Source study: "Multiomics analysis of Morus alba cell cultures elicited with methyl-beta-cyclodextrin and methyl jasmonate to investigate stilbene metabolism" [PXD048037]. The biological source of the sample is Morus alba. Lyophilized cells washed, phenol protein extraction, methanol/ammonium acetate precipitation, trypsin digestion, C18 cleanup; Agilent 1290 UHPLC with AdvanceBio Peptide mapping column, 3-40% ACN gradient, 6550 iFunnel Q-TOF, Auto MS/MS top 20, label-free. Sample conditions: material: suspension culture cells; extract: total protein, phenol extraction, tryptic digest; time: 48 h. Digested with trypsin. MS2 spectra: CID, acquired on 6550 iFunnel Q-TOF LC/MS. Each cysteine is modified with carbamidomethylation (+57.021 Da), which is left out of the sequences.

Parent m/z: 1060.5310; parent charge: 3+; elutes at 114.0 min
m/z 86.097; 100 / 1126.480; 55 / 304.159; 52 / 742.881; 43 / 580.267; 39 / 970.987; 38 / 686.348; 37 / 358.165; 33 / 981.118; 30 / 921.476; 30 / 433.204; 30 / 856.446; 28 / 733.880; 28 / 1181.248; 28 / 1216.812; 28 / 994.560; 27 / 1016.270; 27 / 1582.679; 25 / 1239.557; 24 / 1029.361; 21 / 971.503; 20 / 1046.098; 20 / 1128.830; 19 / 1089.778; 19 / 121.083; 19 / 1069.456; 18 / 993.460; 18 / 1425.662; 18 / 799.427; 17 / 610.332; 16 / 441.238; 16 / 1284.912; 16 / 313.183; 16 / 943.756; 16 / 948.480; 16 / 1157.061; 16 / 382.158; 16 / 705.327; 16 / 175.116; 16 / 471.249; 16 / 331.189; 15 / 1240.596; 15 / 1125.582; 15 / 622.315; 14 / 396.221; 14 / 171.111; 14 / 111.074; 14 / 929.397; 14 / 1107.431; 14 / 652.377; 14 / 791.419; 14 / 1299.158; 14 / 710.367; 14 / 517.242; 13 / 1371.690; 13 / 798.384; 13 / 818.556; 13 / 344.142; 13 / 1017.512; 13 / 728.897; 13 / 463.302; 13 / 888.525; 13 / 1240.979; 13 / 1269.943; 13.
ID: VAAATGGTVQTSVNNIIDEVLGTCEVFEER, highly likely, 90%
Mods: only the fixed ones
Chemical formula: C134H219N37O50S
Calculated mass: 3178.5452 Da
Explained intensity: 38%
From protein: T-complex protein 1 subunit eta (L484_018697, W9S7B2)
Residues: 399-428
Residues whose order the peaks leave open: V1-A2, T5-G6, G7-Q10, T11-N15, D18-V20, T23-V26
Interpreted peaks:
m/z 86.097; 100 = immonium L/I / 1126.480; 55 = y9 / 304.159; 52 = y2 / 742.881; 43 = unassigned / 580.267; 39 = y4 / 970.987; 38 = unassigned / 686.348; 37 = unassigned / 358.165; 33 = unassigned / 981.118; 30 = unassigned / 921.476; 30 = unassigned / 433.204; 30 = y3 / 856.446; 28 = b10 / 733.880; 28 = unassigned / 1181.248; 28 = unassigned / 1216.812; 28 = unassigned / 994.560; 27 = unassigned / 1016.270; 27 = unassigned / 1582.679; 25 = y13 / 1239.557; 24 = y10 / 1029.361; 21 = unassigned / 971.503; 20 = unassigned / 1046.098; 20 = unassigned / 1128.830; 19 = unassigned / 1089.778; 19 = unassigned / 121.083; 19 = unassigned / 1069.456; 18 = y8 / 993.460; 18 = unassigned / 1425.662; 18 = y26-NH3 2+ / 799.427; 17 = unassigned / 610.332; 16 = unassigned / 441.238; 16 = unassigned / 1284.912; 16 = unassigned / 313.183; 16 = b4 / 943.756; 16 = unassigned / 948.480; 16 = unassigned / 1157.061; 16 = unassigned / 382.158; 16 = unassigned / 705.327; 16 = unassigned / 175.116; 16 = y1 / 471.249; 16 = b6 / 331.189; 15 = unassigned / 1240.596; 15 = b14-NH3 / 1125.582; 15 = b13-H2O / 622.315; 14 = unassigned / 396.221; 14 = b5-H2O / 171.111; 14 = b2 / 111.074; 14 = unassigned / 929.397; 14 = unassigned / 1107.431; 14 = unassigned / 652.377; 14 = unassigned / 791.419; 14 = unassigned / 1299.158; 14 = unassigned / 710.367; 14 = b9-H2O / 517.242; 13 = unassigned / 1371.690; 13 = b15 / 798.384; 13 = unassigned / 818.556; 13 = unassigned / 344.142; 13 = internal-DEV / 1017.512; 13 = unassigned / 728.897; 13 = unassigned / 463.302; 13 = unassigned / 888.525; 13 = unassigned / 1240.979; 13 = unassigned / 1269.943; 13 = unassigned.